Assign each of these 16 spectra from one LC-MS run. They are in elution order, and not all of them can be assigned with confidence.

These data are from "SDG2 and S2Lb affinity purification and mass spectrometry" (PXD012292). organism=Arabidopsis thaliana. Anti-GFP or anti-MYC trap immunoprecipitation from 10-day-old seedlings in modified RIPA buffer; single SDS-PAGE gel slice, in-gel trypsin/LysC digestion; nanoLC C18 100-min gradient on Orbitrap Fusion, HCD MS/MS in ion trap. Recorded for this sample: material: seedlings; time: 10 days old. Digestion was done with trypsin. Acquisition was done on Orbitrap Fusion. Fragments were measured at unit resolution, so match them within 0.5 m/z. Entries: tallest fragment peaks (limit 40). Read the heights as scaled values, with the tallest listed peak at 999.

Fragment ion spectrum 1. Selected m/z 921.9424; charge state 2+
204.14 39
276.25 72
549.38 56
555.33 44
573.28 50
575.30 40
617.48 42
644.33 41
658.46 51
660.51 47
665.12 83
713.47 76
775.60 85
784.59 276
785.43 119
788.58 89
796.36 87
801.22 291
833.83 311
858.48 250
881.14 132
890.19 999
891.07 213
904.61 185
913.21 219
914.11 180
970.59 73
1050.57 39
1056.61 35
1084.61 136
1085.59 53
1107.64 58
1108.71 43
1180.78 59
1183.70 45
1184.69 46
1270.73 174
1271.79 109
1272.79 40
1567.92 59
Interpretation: AGM(ox)PTVSVNHDTGGGSAIR
Probability correct: 90%
Monoisotopic mass: 1841.8690 Da
Error: +0.7 ppm
Matched intensity: 31%
Neutral mass: 1841.870 Da
Assignments:
b3: 276.25
b6-H2O: 555.33
b6: 573.28
y7: 617.48
b7: 660.51
y16-H2O^2: 775.60
y16^2: 784.59
precursor-H2O^2: 913.21
y10: 970.59
y11: 1084.61
y11+i: 1085.59
b11-H2O: 1107.64
y12: 1183.70
y13: 1270.73
y13+i: 1271.79
y16: 1567.92

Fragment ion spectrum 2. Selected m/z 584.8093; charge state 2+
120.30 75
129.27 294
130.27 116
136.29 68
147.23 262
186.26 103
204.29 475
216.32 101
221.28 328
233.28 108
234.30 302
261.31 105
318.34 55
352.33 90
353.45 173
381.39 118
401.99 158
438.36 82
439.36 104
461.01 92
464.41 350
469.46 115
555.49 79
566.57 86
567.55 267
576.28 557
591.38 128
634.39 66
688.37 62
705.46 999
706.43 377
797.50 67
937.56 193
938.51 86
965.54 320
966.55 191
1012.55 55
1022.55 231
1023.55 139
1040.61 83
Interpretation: RISSFNPYGK
Probability correct: 99%
Monoisotopic mass: 1167.6037 Da
Error: +0.3 ppm
Matched intensity: 68%
Neutral mass: 1167.604 Da
Assignments:
immonium F: 120.30
a1 or y1-H2O: 129.27
immonium Y: 136.29
y1: 147.23
y2-H2O: 186.26
y2: 204.29
b6^2: 353.45
b7^2: 401.99
y4: 464.41
precursor-H2O^2: 576.28
b5: 591.38
b6-NH3: 688.37
b6: 705.46
b6+i: 706.43
a8: 937.56
b8: 965.54
b8+i: 966.55
y9: 1012.55
b9: 1022.55
b9+i: 1023.55

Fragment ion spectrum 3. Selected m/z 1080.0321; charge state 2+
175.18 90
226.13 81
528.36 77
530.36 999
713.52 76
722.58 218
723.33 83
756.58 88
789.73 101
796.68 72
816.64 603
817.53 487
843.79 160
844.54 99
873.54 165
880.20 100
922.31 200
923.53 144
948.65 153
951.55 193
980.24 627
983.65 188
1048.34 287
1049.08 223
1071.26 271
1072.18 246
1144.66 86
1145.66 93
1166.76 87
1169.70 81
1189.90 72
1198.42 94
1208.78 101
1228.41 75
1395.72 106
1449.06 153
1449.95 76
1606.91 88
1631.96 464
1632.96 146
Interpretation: SLPNATVM(ox)IHQPSGGYSGQAK
Probability correct: 60%
Neutral mass: 2158.050 Da
Assignments:
y10: 951.55
y19^2: 980.24
precursor-H2O^2: 1071.26
y12-H2O: 1198.42
b11: 1208.78

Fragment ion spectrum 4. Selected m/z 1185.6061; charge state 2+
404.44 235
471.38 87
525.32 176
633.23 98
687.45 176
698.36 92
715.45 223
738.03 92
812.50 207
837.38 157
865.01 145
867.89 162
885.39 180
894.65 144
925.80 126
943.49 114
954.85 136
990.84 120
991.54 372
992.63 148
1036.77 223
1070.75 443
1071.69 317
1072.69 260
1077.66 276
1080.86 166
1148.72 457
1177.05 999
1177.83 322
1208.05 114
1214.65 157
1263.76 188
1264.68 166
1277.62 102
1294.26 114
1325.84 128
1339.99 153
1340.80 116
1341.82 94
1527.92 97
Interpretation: EVIENLKQEEEGKEPVDASVK
Probability correct: 90%
Monoisotopic mass: 2369.1962 Da
Error: +0.6 ppm
Matched intensity: 20%
Protein: Nucleolar protein 56 (At1g56110, A0A178WNA8)
Neutral mass: 2369.198 Da
Assignments:
y4: 404.44
b4: 471.38
b6: 698.36
y7: 715.45
precursor-H2O^2: 1177.05

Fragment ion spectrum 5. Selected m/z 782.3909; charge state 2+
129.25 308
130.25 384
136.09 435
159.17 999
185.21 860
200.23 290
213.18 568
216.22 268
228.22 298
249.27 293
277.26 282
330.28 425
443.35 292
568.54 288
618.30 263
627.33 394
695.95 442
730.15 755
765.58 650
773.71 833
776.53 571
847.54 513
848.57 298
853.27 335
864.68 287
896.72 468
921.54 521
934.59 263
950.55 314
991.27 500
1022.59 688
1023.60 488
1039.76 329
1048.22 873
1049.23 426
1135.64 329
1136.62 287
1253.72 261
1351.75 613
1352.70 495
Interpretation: IVSELTSESEDNLK
Probability correct: 90%
Monoisotopic mass: 1562.7675 Da
Error: -0.2 ppm
Matched intensity: 36%
Neutral mass: 1562.767 Da
Assignments:
y1-H2O: 129.25
a2: 185.21
b2: 213.18
y10^2: 568.54
y5: 618.30
precursor-H2O^2: 773.71
y8: 921.54
y9: 1022.59
y9+i: 1023.60
y10: 1135.64
y10+i: 1136.62
y12: 1351.75
y12+i: 1352.70

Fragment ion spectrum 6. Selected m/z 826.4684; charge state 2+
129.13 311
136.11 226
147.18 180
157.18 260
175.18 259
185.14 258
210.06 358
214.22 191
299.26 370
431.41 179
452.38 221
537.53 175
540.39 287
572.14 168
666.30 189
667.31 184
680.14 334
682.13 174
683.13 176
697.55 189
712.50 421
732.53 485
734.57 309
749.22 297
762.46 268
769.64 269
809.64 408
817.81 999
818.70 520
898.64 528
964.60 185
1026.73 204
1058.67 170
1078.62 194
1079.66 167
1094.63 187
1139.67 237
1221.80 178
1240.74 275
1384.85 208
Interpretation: ALNITLQPVRDHFK
Probability correct: 99%
Monoisotopic mass: 1650.9206 Da
Error: +1.0 ppm
Matched intensity: 41%
Neutral mass: 1650.922 Da
Assignments:
y1-H2O: 129.13
y1: 147.18
a2: 157.18
b2: 185.14
b3: 299.26
y3: 431.41
b12^2: 680.14
y12^2: 734.57
precursor-H2O^2: 817.81
y7: 898.64
y8: 1026.73
y9: 1139.67
b11: 1221.80
y10: 1240.74

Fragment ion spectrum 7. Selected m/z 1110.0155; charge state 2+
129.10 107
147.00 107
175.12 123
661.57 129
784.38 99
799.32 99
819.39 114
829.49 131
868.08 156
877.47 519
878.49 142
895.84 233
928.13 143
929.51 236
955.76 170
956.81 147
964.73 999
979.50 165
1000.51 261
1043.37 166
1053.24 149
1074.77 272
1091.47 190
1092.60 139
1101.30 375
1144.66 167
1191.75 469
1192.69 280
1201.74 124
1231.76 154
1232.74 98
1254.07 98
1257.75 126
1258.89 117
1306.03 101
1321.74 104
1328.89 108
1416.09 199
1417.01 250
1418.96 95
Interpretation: GYAPGSAEASALTNPGNYHWR
Probability correct: 90%
Monoisotopic mass: 2218.0192 Da
Error: -1.2 ppm
Matched intensity: 35%
Neutral mass: 2218.016 Da
Assignments:
y1: 175.12
y4: 661.57
y7: 929.51
y18-H2O^2: 955.76
y18^2: 964.73
y8: 1043.37
precursor-H2O^2: 1101.30
y9: 1144.66
y10: 1257.75
y10+i: 1258.89
y11: 1328.89

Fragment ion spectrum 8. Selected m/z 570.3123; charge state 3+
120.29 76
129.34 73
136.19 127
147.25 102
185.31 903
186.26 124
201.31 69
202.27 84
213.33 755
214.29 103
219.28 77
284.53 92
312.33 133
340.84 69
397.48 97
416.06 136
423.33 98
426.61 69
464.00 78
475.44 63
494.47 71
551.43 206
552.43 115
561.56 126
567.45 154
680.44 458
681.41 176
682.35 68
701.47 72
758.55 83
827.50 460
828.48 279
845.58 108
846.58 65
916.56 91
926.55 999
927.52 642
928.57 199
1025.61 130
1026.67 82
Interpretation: HASAEAIIASGILEQAK
Probability correct: 99%
Monoisotopic mass: 1707.9155 Da
Error: -0.3 ppm
Matched intensity: 24%
Neutral mass: 1707.915 Da
Assignments:
y1-H2O: 129.34
y1: 147.25
y2-NH3: 201.31
b6^2: 284.53
b7^2: 340.84
b8^2: 397.48
y8^2: 423.33
y4: 475.44
b12^2: 561.56
b6: 567.45
b7: 680.44
b7+i: 681.41
y6: 701.47
y7: 758.55
y8: 845.58
y9: 916.56

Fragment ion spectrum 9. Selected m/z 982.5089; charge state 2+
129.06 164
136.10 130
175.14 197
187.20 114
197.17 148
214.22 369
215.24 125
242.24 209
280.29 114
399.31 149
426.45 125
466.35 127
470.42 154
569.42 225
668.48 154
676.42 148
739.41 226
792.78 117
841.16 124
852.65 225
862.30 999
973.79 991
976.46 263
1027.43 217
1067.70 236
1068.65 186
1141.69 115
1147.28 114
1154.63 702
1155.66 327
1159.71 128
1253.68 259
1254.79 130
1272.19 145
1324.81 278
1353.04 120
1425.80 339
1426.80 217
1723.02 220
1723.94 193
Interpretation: QIPSITAVSSGAIASDYQR
Probability correct: 99%
Monoisotopic mass: 1963.0011 Da
Error: +1.1 ppm
Matched intensity: 72%
Neutral mass: 1963.003 Da
Assignments:
immonium Y: 136.10
y1: 175.14
a2: 214.22
b2: 242.24
b4: 426.45
y3: 466.35
y5: 668.48
y6: 739.41
y7: 852.65
y17^2: 862.30
precursor-H2O^2: 973.79
y10: 1067.70
y10+i: 1068.65
y11: 1154.63
y11+i: 1155.66
y12: 1253.68
y12+i: 1254.79
y13: 1324.81
y14: 1425.80
y14+i: 1426.80
y17: 1723.02
y17+i: 1723.94

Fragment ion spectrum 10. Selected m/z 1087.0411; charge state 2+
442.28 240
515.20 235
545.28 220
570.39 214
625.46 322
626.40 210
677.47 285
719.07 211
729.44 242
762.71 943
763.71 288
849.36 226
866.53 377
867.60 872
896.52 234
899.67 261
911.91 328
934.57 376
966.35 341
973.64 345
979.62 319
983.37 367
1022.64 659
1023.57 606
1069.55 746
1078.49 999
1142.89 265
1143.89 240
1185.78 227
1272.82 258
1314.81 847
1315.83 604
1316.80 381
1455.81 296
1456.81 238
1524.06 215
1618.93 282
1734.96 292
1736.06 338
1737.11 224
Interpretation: EIAQLYGTEVSLEAVEEHR
Probability correct: 90%
Monoisotopic mass: 2172.0699 Da
Error: -1.0 ppm
Matched intensity: 29%
Neutral mass: 2172.068 Da
Assignments:
b4: 442.28
y4: 570.39
y15^2: 866.53
y17^2: 966.35
y18^2: 1022.64
y9: 1069.55
precursor-H2O^2: 1078.49
y13: 1455.81
y13+i: 1456.81
y14: 1618.93

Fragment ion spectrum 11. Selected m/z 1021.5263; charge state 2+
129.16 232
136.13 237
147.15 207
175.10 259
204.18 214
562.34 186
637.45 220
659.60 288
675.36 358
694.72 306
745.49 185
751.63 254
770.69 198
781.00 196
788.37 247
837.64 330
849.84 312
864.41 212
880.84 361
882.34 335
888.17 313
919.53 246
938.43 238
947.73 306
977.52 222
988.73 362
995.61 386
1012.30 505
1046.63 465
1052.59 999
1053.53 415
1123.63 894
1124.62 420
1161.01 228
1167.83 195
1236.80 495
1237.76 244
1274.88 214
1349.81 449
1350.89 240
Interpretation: ELYSSILLAGGTSSM(ox)QQLK
Probability correct: 90%
Monoisotopic mass: 2041.0402 Da
Error: -1.0 ppm
Matched intensity: 60%
Neutral mass: 2041.038 Da
Assignments:
y1-H2O: 129.16
immonium Y: 136.13
y1: 147.15
b5-H2O: 562.34
y13^2 or b6-H2O: 675.36
b7-H2O: 788.37
y7: 837.64
b8: 919.53
y8: 938.43
y9-H2O: 977.52
y9: 995.61
precursor-H2O^2: 1012.30
y10: 1052.59
y10+i: 1053.53
y11: 1123.63
y11+i: 1124.62
y12: 1236.80
y12+i: 1237.76
b13-H2O: 1274.88
y13: 1349.81
y13+i: 1350.89

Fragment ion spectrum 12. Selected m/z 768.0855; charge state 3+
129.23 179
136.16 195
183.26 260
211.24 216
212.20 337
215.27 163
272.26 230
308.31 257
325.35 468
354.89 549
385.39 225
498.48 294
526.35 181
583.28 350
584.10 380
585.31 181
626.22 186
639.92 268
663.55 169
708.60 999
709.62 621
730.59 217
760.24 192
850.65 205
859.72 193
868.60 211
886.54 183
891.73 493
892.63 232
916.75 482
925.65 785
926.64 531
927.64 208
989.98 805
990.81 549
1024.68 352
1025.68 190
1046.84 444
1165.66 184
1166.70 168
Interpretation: NPLFIQEHADIVGC(cam)PIILPR
Probability correct: 99%
Monoisotopic mass: 2301.2304 Da
Error: +1.9 ppm
Matched intensity: 57%
Neutral mass: 2301.235 Da
Assignments:
b2: 212.20
y2: 272.26
b3-NH3: 308.31
b3: 325.35
y6^2: 354.89
y3: 385.39
y4: 498.48
b10^2: 583.28
b11^2: 639.92
y6: 708.60
y7-H2O or y15-H2O^2: 850.65
y15^2: 859.72
y7: 868.60
y8: 925.65
y8+i: 926.64
y17^2: 989.98
y9: 1024.68
y9+i: 1025.68
b10: 1165.66
b10+i: 1166.70

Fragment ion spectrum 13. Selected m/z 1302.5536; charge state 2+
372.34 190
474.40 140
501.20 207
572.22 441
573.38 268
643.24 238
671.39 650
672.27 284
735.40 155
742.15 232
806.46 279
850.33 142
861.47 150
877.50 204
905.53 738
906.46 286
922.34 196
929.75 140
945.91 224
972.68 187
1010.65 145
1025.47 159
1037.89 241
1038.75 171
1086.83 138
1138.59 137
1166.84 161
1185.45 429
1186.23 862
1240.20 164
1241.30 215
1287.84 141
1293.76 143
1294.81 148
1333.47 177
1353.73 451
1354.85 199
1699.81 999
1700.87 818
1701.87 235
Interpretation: AYPNC(cam)EAVPC(cam)EEFDTAFEAVER
Probability correct: 90%
Monoisotopic mass: 2603.0945 Da
Error: -0.7 ppm
Matched intensity: 36%
Neutral mass: 2603.093 Da
Assignments:
y4: 474.40
b6: 735.40
b7: 806.46
a8: 877.50
b8: 905.53
b8+i: 906.46
y20^2: 1185.45
precursor-H2O^2: 1293.76
y14: 1699.81
y14+i: 1700.87

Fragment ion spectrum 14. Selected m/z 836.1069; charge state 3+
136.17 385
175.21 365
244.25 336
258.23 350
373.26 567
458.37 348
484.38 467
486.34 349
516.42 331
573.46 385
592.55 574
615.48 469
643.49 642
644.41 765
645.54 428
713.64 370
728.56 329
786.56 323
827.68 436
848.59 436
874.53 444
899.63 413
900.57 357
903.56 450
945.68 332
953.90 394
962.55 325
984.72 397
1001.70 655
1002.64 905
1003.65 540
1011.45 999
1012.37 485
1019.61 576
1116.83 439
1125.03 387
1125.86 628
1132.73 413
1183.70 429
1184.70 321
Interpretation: SGLDIDTYVSKEVAENGLVEVLR
Probability correct: 90%
Monoisotopic mass: 2505.2962 Da
Error: +1.0 ppm
Matched intensity: 29%
Neutral mass: 2505.299 Da
Assignments:
immonium Y: 136.17
y1: 175.21
b3: 258.23
b4: 373.26
b5: 486.34
y4: 516.42
y5: 615.48
y6: 728.56
y8: 899.63
y17^2: 953.90
y18^2: 1011.45
y20^2: 1125.03

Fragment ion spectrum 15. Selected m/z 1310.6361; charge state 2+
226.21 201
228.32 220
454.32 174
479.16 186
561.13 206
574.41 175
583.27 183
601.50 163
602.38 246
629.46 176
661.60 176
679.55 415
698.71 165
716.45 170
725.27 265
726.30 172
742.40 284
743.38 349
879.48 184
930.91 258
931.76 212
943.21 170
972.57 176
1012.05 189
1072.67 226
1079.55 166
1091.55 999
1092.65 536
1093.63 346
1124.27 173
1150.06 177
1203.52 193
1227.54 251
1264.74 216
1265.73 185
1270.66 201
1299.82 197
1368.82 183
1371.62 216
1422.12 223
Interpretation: NIFNLSAPGTIIC(cam)QPPEDDYDLK
Probability correct: 60%
Neutral mass: 2619.258 Da
Assignments:
b2: 228.32
a5: 574.41
b5: 602.38
b7-H2O: 742.40
b7-NH3: 743.38
y7-H2O: 879.48
y16^2: 930.91
y9: 1091.55
y9+i: 1092.65

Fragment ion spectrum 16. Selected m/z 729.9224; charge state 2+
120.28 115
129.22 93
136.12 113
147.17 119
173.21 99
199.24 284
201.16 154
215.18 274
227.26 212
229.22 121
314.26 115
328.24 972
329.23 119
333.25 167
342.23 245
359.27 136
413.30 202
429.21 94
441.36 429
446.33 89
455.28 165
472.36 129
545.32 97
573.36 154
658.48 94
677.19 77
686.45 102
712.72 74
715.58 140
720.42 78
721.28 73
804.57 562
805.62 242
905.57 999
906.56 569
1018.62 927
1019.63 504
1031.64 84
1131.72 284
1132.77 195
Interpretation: VDLLITPNFIWK
Probability correct: 99%
Monoisotopic mass: 1457.8282 Da
Error: +1.4 ppm
Matched intensity: 70%
Neutral mass: 1457.830 Da
Assignments:
immonium F: 120.28
y1-H2O: 129.22
y1: 147.17
b2: 215.18
b3: 328.24
y2: 333.25
a4: 413.30
y3-NH3: 429.21
b4: 441.36
y3: 446.33
y6: 804.57
y6+i: 805.62
y7: 905.57
y7+i: 906.56
y8: 1018.62
y8+i: 1019.63
y9: 1131.72
y9+i: 1132.77